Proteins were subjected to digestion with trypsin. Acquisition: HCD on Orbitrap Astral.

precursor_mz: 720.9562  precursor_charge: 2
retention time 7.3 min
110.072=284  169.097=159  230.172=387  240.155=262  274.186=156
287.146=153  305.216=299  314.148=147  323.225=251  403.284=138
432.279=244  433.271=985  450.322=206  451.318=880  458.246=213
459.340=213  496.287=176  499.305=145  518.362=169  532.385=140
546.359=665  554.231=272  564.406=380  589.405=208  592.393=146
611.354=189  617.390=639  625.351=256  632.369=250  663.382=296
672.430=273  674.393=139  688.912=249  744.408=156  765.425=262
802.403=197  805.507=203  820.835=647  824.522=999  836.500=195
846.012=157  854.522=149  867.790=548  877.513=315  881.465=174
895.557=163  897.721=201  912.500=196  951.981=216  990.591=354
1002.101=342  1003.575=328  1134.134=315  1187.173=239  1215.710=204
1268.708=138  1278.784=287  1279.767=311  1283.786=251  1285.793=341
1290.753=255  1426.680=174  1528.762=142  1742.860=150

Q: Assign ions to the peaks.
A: 824.52: y4 | 433.27: b1 | 451.32: y1 | 546.36: b2 | 617.39: b3 | 564.41: y2 | 990.59: b6 | 877.51: b5 | 305.22: cleaved tag | 589.41: a3 | 518.36: a2 | 895.56: y5

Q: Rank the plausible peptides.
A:
1) (tmtpro)-QLAPYLK(tmtpro), probable, 90%

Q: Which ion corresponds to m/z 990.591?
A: The peak at m/z 990.591 belongs to b6, i.e. the first 6 residues (QLAPYL), charge 1+.

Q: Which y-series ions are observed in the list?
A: y1, y2, y4 and y5.